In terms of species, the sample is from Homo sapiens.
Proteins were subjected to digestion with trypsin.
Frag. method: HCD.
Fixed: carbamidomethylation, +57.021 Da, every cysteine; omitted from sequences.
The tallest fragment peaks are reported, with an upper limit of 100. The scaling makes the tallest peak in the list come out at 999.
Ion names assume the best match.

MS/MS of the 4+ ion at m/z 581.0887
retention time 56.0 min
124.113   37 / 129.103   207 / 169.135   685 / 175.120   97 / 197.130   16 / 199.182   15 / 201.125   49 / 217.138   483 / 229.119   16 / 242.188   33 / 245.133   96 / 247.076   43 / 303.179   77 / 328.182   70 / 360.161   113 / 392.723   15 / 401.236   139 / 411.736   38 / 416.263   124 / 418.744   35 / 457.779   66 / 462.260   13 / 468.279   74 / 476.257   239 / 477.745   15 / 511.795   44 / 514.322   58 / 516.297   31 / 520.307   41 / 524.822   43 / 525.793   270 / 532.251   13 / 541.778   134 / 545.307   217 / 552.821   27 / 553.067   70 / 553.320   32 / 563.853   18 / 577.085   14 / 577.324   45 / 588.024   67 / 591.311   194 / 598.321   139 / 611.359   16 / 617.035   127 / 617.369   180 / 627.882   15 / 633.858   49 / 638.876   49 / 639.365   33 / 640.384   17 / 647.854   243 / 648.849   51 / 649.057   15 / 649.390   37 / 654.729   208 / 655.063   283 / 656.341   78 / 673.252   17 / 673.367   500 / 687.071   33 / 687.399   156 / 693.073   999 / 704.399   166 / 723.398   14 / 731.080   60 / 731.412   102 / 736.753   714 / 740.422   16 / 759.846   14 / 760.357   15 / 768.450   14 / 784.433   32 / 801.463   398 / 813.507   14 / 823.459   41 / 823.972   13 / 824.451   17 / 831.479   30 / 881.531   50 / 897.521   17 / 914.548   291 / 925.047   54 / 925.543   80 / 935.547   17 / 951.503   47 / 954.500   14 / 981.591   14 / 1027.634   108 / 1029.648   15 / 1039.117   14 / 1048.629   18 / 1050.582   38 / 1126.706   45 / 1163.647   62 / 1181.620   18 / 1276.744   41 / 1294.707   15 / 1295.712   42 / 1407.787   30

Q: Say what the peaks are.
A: 175.120 is y1 | 201.125 is int. LS | 217.138 is a2 | 229.119 is int. DL | 242.188 is int. IK | 245.133 is b2 | 247.076 is int. MD | 303.179 is y2 | 328.182 is y5-H2O(2+) | 360.161 is b3 | 392.723 is y6-NH3(2+) | 401.236 is y6(2+) | 416.263 is y3 | 457.779 is y7(2+) | 477.745 is b8(2+) | 514.322 is y8(2+) | 545.307 is y4 | 563.853 is y9(2+) | 588.024 is y14(3+) | 598.321 is b10(2+) | 617.035 is y15(3+) | 617.369 is y15(3+) isotope | 627.882 is y10(2+) | 647.854 is b11(2+) | 654.729 is y16(3+) | 655.063 is y16(3+) isotope | 656.341 is y5-NH3 | 673.367 is y5 | 693.073 is y17(3+) | 704.399 is b12(2+) | 736.753 is y18(3+) | 784.433 is y6-NH3 | 801.463 is y6 | 881.531 is y14(2+) | 897.521 is y7-NH3 | 914.548 is y7 | 925.047 is y15(2+) | 925.543 is y15(2+) isotope | 981.591 is y16(2+) | 1027.634 is y8 | 1126.706 is y9 | 1294.707 is b11 | 1407.787 is b12

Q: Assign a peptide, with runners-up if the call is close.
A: LMDLSHRTLQVLIKQEIQR
Reliability: 99%

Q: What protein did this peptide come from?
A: Nucleoporin p54 (NUP54, Q7Z3B4), residues 379 to 397.

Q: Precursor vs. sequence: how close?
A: The calculated m/z comes out at 581.0835, for an error of +8.9 ppm.

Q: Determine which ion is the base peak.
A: m/z 693.073 is labelled y17(3+), which refers to the last 17 residues (DLSHRTLQVLIKQEIQR), charge 3+.